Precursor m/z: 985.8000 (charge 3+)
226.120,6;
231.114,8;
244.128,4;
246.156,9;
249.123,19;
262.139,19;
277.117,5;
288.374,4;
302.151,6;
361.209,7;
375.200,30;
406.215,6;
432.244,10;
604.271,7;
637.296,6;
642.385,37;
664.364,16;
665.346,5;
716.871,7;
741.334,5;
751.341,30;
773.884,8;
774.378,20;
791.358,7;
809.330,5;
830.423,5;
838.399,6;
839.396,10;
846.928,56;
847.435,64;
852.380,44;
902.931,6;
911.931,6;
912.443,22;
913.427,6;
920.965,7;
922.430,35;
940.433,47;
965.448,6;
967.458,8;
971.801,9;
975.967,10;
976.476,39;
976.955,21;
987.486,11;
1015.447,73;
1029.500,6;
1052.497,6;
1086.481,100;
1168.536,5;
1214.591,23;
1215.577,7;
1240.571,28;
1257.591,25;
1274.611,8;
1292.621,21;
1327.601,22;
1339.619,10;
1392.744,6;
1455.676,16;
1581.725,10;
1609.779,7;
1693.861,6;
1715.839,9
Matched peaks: y9+ = 1086.481 | y8+ = 1015.447 | b9+ = 940.433 | y7+ = 852.380 | b9-H2O+ = 922.430 | y3+ = 375.200 | y6+ = 751.341 | y10-NH3+ = 1240.571 | y10+ = 1257.591 | a9+ = 912.443 | b13+ = 1292.621 | b14+ = 1455.676 | b8+ = 839.396 | y11-NH3+ = 1339.619 | b16-H2O+ = 1581.725 | b13-H2O+ = 1274.611 | b16-H2O++ = 791.358 | b20++ = 1052.497 | int. GSV-H2O = 226.120 | y5+ = 637.296 | int. GSV = 244.128
First choice: LSLEGDHSTPPSAYGSVK[Carbamyl]AYTNFDAER (prob. 0.90)
PTMs: carbamylation on K18 | Formula: C128H191N35O46 | Monoisotopic mass: 2954.3682 Da | Precursor mass error: +3.4 ppm | Intensity explained: 49% | Observed mass: 2954.378 Da | Residues the ladder does not order: L1-S8, P10-A13, G15-V17, F23-D24, A25-R27

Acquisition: Sample from Homo sapiens. Conditions of this sample: material: saphenous vein tissue; clinical group: varicose vein; extract: 0.5 M NaCl extract. The digestion used trypsin. Fragmentation mode: HCD.